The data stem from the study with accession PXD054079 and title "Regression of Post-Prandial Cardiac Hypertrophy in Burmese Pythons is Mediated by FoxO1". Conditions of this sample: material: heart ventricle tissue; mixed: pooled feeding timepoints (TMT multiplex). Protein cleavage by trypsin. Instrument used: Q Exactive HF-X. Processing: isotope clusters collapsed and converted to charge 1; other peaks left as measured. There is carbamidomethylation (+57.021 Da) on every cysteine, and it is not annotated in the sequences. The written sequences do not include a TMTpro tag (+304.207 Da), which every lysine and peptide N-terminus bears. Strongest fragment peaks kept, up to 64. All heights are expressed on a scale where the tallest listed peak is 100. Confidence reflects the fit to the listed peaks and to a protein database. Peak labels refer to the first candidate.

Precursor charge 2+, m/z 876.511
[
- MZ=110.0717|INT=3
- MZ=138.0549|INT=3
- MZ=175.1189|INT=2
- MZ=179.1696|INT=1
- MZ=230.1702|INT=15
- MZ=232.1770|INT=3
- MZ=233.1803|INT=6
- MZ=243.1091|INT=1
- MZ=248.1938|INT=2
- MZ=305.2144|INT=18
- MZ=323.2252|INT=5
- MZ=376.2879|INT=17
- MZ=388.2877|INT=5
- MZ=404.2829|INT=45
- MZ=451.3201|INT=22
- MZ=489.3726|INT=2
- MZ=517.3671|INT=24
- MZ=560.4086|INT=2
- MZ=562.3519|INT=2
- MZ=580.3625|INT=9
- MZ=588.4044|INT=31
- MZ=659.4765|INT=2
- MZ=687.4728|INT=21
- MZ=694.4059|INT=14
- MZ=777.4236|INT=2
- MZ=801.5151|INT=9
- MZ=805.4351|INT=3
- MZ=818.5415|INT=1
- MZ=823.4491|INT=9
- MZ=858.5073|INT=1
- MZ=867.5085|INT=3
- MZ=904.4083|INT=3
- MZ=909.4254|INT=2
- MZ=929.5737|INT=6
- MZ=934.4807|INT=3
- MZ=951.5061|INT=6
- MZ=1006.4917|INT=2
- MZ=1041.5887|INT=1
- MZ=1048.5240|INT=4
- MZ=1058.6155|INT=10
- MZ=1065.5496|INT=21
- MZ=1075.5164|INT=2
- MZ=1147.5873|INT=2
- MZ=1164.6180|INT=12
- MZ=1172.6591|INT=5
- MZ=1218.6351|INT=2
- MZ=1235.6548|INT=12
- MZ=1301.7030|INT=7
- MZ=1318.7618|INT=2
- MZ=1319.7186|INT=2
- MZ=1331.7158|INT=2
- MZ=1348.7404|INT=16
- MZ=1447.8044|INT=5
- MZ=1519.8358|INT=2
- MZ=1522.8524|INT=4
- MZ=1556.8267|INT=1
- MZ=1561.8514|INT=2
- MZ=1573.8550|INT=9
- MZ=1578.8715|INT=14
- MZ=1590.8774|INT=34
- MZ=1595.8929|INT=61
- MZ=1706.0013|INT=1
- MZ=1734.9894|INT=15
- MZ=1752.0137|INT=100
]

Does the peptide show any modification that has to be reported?
No, none to report.

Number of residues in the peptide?
Number of residues: 10.

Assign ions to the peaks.
451.3201 (y1 +K), 580.3625 (y2 +E), 694.4059 (y3 +N), 823.4491 (y4 +E), 951.5061 (y5 +Q), 1065.5496 (y6 +N), 1164.6180 (y7 +V), 1235.6548 (y8 +A), 1348.7404 (y9 +L), 404.2829 (b1 +V), 517.3671 (b2 +L), 588.4044 (b3 +A), 687.4728 (b4 +V), 801.5151 (b5 +N), 929.5737 (b6 +Q), 1058.6155 (b7 +E), 1172.6591 (b8 +N), 1301.7030 (b9 +E), 562.3519 (y2-H2O), 805.4351 (y4-H2O), 934.4807 (y5-NH3), 1048.5240 (y6-NH3), 1147.5873 (y7-NH3), 1218.6351 (y8-NH3), 1331.7158 (y9-NH3), 1041.5887 (b7-NH3), 376.2879 (a1), 489.3726 (a2), 560.4086 (a3), 659.4765 (a4), 867.5085 (precursor-H2O++), 1752.0137 (precursor), 243.1091 (internal-NQ), 305.2144 (cleaved tag)

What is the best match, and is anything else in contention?
VLAVNQENEK 0.99

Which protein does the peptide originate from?
Alpha-actinin-3 (LOC103058086, A0A9F2WJ77), residues 273 to 282 (shared; other genes: 1).